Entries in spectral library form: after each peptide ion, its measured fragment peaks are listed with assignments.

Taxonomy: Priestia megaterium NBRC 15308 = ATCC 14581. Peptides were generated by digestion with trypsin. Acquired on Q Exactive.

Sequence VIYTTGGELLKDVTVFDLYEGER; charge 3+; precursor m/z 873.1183
183.113 3 int. VT-H2O
185.092 3
185.165 65 a2
187.071 4 int. GE
187.108 4
192.102 5
201.123 7 int. VT
213.159 36 b2
226.117 4
237.123 4 int. YT-CO
240.135 2
242.185 4 int. LK
243.133 4 int. EL
244.092 6 int. GGE
247.107 7 int. YT-H2O
249.160 6 int. IY-CO
265.118 7 int. YT
277.152 4 int. IY
298.138 5
300.155 6 int. GEL
304.162 5 y2
326.146 6
331.202 4
344.156 5 y3-NH3
345.139 5 int. TGGE
348.154 3
357.176 6 int. GGEL
360.193 5
361.182 45 y3
376.223 5 b3
413.201 3
426.232 4
458.224 5
470.256 3
472.214 2 y4-H2O
477.270 4 b4
490.225 17 y4
514.256 2
523.255 3
543.306 3
553.300 4
653.290 38 y5
686.315 2
704.316 3
749.342 3 y6-NH3
766.372 100 y6
799.403 4
817.405 5
818.422 4
881.398 37 y7
915.472 4
916.474 4 b9-H2O
1011.442 3 y8-NH3
1028.467 63 y8
1078.545 7
1127.541 19 y9
1228.579 36 y10
1260.640 5
1290.688 7 b12
1327.648 20 y11
1442.678 27 y12
1570.771 21 y13
1683.841 5
2232.069 2
Estimated confidence: almost certain, 99%

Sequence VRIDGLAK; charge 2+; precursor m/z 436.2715
67.348 4
67.352 1
70.066 9
72.081 51 imm(V)
74.061 2
84.045 4
84.081 100 imm(K-NH3)
86.097 67 imm(L/I)
87.056 1
88.040 3 imm(D)
101.108 4 imm(K)
102.055 3
110.071 8
120.081 15
129.066 1
129.102 79 y1-H2O
130.086 64 y1-NH3
136.076 20
143.118 2 int. GL-CO
147.113 43 y1
155.082 3
155.117 2
169.097 1
171.113 1 int. GL
173.128 2
175.119 5
183.112 2
185.165 23
186.087 3
186.123 2
197.128 2
200.139 6 y2-H2O
201.124 4 y2-NH3
213.159 5
218.149 11 y2
239.151 7 b2-NH3
249.098 2
251.104 1
251.149 3
256.177 3 b2
283.144 5
288.202 2
388.253 3 y4
417.252 1
484.285 10 b4
541.310 10 b5
626.398 18 a6
654.395 6 b6
697.431 5 a7
725.430 2 b7
871.539 8 precursor
Estimated confidence: almost certain, 99%